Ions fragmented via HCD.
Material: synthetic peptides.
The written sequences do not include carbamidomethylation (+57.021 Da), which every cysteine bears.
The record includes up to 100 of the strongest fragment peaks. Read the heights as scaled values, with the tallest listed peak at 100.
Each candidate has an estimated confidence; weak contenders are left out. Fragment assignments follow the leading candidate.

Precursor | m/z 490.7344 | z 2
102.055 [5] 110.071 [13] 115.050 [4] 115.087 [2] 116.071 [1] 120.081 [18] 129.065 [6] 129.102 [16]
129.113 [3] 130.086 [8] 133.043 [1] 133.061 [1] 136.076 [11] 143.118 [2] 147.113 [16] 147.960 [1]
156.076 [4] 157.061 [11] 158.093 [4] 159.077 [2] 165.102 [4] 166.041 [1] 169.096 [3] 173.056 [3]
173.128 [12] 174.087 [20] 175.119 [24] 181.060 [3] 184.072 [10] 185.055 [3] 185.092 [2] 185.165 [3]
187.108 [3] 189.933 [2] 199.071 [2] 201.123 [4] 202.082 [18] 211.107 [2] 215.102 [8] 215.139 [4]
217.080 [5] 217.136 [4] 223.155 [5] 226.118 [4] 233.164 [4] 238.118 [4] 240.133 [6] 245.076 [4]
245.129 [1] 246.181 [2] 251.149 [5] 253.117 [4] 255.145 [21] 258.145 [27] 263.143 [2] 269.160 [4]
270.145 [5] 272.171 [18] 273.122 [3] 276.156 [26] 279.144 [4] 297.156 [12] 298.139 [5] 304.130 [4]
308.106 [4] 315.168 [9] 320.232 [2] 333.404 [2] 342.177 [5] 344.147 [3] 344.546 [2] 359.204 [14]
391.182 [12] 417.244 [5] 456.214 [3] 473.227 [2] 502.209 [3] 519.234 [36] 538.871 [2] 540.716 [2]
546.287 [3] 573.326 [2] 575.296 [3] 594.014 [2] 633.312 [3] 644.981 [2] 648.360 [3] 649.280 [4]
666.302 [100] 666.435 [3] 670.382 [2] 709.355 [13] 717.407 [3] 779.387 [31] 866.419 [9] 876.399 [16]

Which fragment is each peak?
y1 +R 175.119
y2 +P 272.171
y3 +S 359.204
y4 +C 519.234
y5 +F 666.302
y6 +I 779.387
y7 +S 866.419
b2 +NS 202.082
b3 +I 315.168
y1-NH3 158.093
y2-NH3 255.145
y3-NH3 342.177
y4-NH3 502.209
y5-NH3 649.280
b2-H2O 184.072
b2-NH3 185.055
b3-H2O 297.156
b3-NH3 298.139
a2 174.087
internal SI-CO 173.128
internal SP 185.092
internal SI 201.123
internal FC 308.106
imm(F) 120.081
imm(R) 129.113
imm(C(cam)) 133.043

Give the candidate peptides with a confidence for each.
{"NSIFCSPR": 0.99}

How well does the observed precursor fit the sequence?
Calc. m/z 490.7346, error -0.3 ppm.

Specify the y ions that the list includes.
y1, y2, y3, y4, y5, y6 and y7.

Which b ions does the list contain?
b2 and b3.

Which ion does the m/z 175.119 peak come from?
m/z 175.119 is labelled y1, which refers to the last residue (R), charge 1+.